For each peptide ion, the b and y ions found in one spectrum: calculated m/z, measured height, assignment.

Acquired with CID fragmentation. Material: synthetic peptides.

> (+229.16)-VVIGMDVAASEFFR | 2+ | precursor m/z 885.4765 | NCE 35
322.187 (1)[y2] 329.239 (53)[b1] 428.307 (67)[b2] 469.256 (18)[y3] 541.391 (41)[b3] 598.298 (28)[y4]
615.285 (2)[y11 2+] 671.827 (1)[y12 2+] 685.330 (9)[y5] 721.361 (1)[y13 2+] 729.453 (17)[b5] 756.367 (13)[y6]
827.405 (25)[y7] 844.480 (94)[b6] 926.473 (100)[y8] 943.548 (22)[b7] 1014.586 (20)[b8] 1041.500 (22)[y9]
1085.623 (16)[b9] 1172.541 (19)[y10] 1229.562 (79)[y11] 1301.697 (10)[b11] 1342.646 (53)[y12] 1441.714 (53)[y13]
1448.766 (4)[b12] 1595.834 (6)[b13]

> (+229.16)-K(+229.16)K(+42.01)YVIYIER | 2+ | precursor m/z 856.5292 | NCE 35
304.162 (2)[y2] 417.246 (4)[y3] 510.336 (41)[b4 2+] 563.319 (5)[y8 2+] 566.878 (75)[b5 2+] 580.309 (12)[y4]
587.428 (22)[b1] 648.410 (100)[b6 2+] 693.393 (11)[y5] 704.952 (36)[b7 2+] 757.534 (18)[b2] 769.473 (61)[b8 2+]
792.461 (34)[y6] 920.597 (16)[b3] 955.525 (17)[y7] 1019.665 (26)[b4] 1125.630 (28)[y8] 1132.749 (27)[b5]
1295.813 (16)[b6] 1408.897 (8)[b7] 1537.939 (45)[b8]

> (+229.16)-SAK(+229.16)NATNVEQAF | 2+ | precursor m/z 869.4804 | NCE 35
516.316 (3)[b6 2+] 573.338 (23)[b7 2+] 622.872 (18)[b8 2+] 687.393 (38)[b9 2+] 745.497 (3)[b3] 751.422 (100)[b10 2+]
786.941 (64)[b11 2+] 859.540 (3)[b4] 930.577 (3)[b5] 1031.625 (4)[b6] 1145.668 (4)[b7] 1244.736 (6)[b8]
1373.779 (7)[b9] 1421.759 (1)[y11]

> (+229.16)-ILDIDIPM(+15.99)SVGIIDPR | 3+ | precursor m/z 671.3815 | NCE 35
272.172 (55)[y2] 343.254 (3)[b1] 385.232 (3)[y7 2+] 387.199 (17)[y3] 428.748 (3)[y8 2+] 456.338 (3)[b2]
500.283 (10)[y4] 550.792 (95)[y10 2+] 571.365 (7)[b3] 607.334 (16)[y11 2+] 613.367 (15)[y5] 664.848 (7)[y12 2+]
684.449 (2)[b4] 721.390 (2)[y13 2+] 769.457 (5)[y7] 778.903 (1)[y14 2+] 799.476 (12)[b5] 835.445 (1)[y15 2+]
856.489 (3)[y8] 912.560 (100)[b6] 1100.577 (9)[y10] 1342.749 (3)[b10]

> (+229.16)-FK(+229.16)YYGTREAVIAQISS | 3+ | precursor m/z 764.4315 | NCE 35
697.867 (2)[y13 2+] 752.422 (2)[b8 2+] 787.940 (4)[b9 2+] 788.451 (4)[y8] 837.474 (13)[b10 2+] 894.016 (25)[b11 2+]
929.535 (29)[b12 2+] 993.564 (100)[b13 2+] 1050.106 (40)[b14 2+]

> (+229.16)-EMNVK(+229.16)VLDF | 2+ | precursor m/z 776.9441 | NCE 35
359.213 (4)[b1] 490.253 (2)[b2] 530.815 (19)[b5 2+] 580.349 (25)[b6 2+] 604.296 (4)[b3] 636.891 (29)[b7 2+]
694.405 (100)[b8 2+] 703.365 (17)[b4] 850.524 (4)[y5] 949.592 (2)[y6] 1060.623 (1)[b5] 1063.635 (3)[y7]
1194.675 (4)[y8]

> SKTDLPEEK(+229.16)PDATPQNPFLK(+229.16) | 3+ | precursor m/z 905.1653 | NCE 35
317.182 (2)[b3] 367.244 (2)[y4 2+] 376.276 (39)[y1] 386.198 (3)[b7 2+] 424.266 (2)[y5 2+] 432.209 (11)[b4]
450.719 (1)[b8 2+] 488.295 (3)[y6 2+] 489.360 (11)[y2] 536.821 (15)[y7 2+] 545.293 (6)[b5] 587.345 (11)[y8 2+]
622.864 (1)[y9 2+] 629.348 (30)[b9 2+] 636.428 (8)[y3] 642.346 (17)[b6] 677.874 (5)[b10 2+] 680.377 (5)[y10 2+]
728.904 (11)[y11 2+] 733.481 (53)[y4] 735.388 (76)[b11 2+] 770.906 (24)[b12 2+] 771.388 (20)[b7] 821.430 (49)[b13 2+]
847.524 (25)[y5] 869.957 (11)[b14 2+] 907.532 (1)[y12 2+] 933.986 (6)[b15 2+] 972.054 (4)[y13 2+] 975.582 (5)[y6]
991.007 (30)[b16 2+] 1036.575 (3)[y14 2+] 1039.534 (5)[b17 2+] 1072.635 (66)[y7] 1085.101 (5)[y15 2+] 1113.068 (31)[b18 2+]
1141.643 (8)[y16 2+] 1169.610 (100)[b19 2+] 1173.683 (8)[y8] 1199.157 (4)[y17 2+] 1244.720 (19)[y9] 1249.681 (2)[y18 2+]
1257.689 (21)[b9] 1313.728 (1)[y19 2+] 1354.742 (1)[b10] 1359.747 (2)[y10] 1456.800 (8)[y11] 1469.769 (2)[b11]
1540.806 (3)[b12] 1641.853 (11)[b13]

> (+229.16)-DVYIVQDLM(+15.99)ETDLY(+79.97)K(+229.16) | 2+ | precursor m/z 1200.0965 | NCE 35
345.197 (12)[b1] 376.276 (27)[y1] 444.266 (28)[b2] 607.329 (52)[b3] 612.775 (1)[y7 2+] 619.305 (20)[y2]
669.317 (7)[y8 2+] 720.413 (82)[b4] 732.389 (85)[y3] 790.859 (1)[y10 2+] 819.481 (66)[b5] 840.394 (6)[y11 2+]
847.416 (30)[y4] 896.936 (2)[y12 2+] 947.540 (50)[b6] 948.464 (53)[y5] 978.467 (9)[y13 2+] 1028.002 (7)[y14 2+]
1062.567 (100)[b7] 1077.507 (23)[y6] 1175.651 (71)[b8] 1224.542 (14)[y7] 1322.686 (20)[b9] 1337.626 (45)[y8]
1451.729 (23)[b10] 1452.653 (37)[y9] 1552.777 (15)[b11] 1580.712 (3)[y10] 1667.804 (33)[b12] 1679.780 (26)[y11]
1780.888 (18)[b13] 1792.864 (7)[y12] 1955.927 (7)[y13]

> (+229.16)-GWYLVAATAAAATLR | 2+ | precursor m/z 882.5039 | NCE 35
287.192 (11)[b1] 288.203 (2)[y2] 389.251 (2)[y3] 460.288 (15)[y4] 473.271 (36)[b2] 531.325 (5)[y5]
602.362 (8)[y6] 636.334 (66)[b3] 673.399 (13)[y7] 739.412 (3)[y14 2+] 749.418 (95)[b4] 774.447 (27)[y8]
845.484 (45)[y9] 848.487 (75)[b5] 916.521 (100)[y10] 919.524 (39)[b6] 990.561 (26)[b7] 1015.589 (78)[y11]
1091.609 (12)[b8] 1128.674 (55)[y12] 1162.646 (5)[b9] 1233.683 (12)[b10] 1291.737 (49)[y13] 1304.720 (9)[b11]
1375.757 (6)[b12] 1476.805 (3)[b13] 1477.816 (12)[y14] 1589.889 (3)[b14]

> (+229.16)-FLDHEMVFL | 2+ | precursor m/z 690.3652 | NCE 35
279.170 (2)[y2] 371.708 (3)[b4 2+] 436.229 (30)[b5 2+] 501.749 (68)[b6 2+] 551.284 (100)[b7 2+] 605.350 (4)[b3]
624.818 (37)[b8 2+] 742.409 (3)[b4] 775.381 (1)[y6] 871.451 (4)[b5] 1002.492 (4)[b6] 1003.492 (2)[y8]
1101.560 (5)[b7]

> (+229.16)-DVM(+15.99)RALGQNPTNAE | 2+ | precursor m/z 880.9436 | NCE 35
333.140 (2)[y3] 345.197 (29)[b1] 444.266 (7)[b2] 531.241 (51)[y5] 558.805 (4)[b8 2+] 591.301 (4)[b3]
615.827 (24)[b9 2+] 645.284 (18)[y6] 664.353 (7)[b10 2+] 708.849 (2)[y13 2+] 714.877 (20)[b11 2+] 747.402 (9)[b4]
771.898 (100)[b12 2+] 773.342 (7)[y7] 807.417 (98)[b13 2+] 818.439 (13)[b5] 830.364 (13)[y8] 931.523 (31)[b6]
943.448 (7)[y9] 988.545 (7)[b7] 1014.485 (4)[y10] 1116.603 (27)[b8] 1170.586 (9)[y11] 1230.646 (51)[b9]
1317.622 (4)[y12] 1416.690 (22)[y13] 1428.747 (2)[b11] 1542.790 (4)[b12]

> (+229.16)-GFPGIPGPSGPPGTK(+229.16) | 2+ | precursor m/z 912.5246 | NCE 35
287.192 (2)[b1] 376.276 (3)[y1] 434.260 (15)[b2] 485.282 (1)[y8 2+] 531.313 (1)[b3] 534.345 (2)[y3]
562.319 (14)[y10 2+] 588.334 (23)[b4] 631.398 (6)[y4] 695.898 (7)[y13 2+] 701.418 (53)[b5] 728.450 (14)[y5]
769.432 (2)[y14 2+] 785.472 (9)[y6] 855.493 (4)[b7] 872.504 (1)[y7] 969.557 (9)[y8] 1026.578 (5)[y9]
1039.577 (3)[b9] 1096.599 (5)[b10] 1123.631 (100)[y10] 1236.715 (2)[y11] 1293.736 (1)[y12] 1390.789 (16)[y13]
1448.774 (2)[b14]

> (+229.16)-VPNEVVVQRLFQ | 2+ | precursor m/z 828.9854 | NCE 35
329.239 (27)[b1] 540.334 (2)[b3] 563.330 (2)[y4] 625.875 (10)[b9 2+] 664.870 (2)[y11 2+] 669.377 (9)[b4]
682.417 (7)[b10 2+] 691.389 (5)[y5] 755.951 (25)[b11 2+] 768.445 (9)[b5] 790.457 (8)[y6] 867.514 (8)[b6]
889.525 (10)[y7] 966.582 (6)[b7] 988.594 (10)[y8] 1094.641 (3)[b8] 1117.636 (3)[y9] 1231.679 (2)[y10]
1328.732 (100)[y11]

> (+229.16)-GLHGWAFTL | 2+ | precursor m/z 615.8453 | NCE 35
233.150 (4)[y2] 297.682 (2)[b4 2+] 380.218 (3)[y3] 390.721 (21)[b5 2+] 400.276 (3)[b2] 426.240 (100)[b6 2+]
451.255 (1)[y4] 499.774 (70)[b7 2+] 537.335 (17)[b3] 550.298 (47)[b8 2+] 594.356 (9)[b4] 694.356 (2)[y6]
780.435 (22)[b5] 831.415 (3)[y7] 851.473 (26)[b6] 998.541 (11)[b7]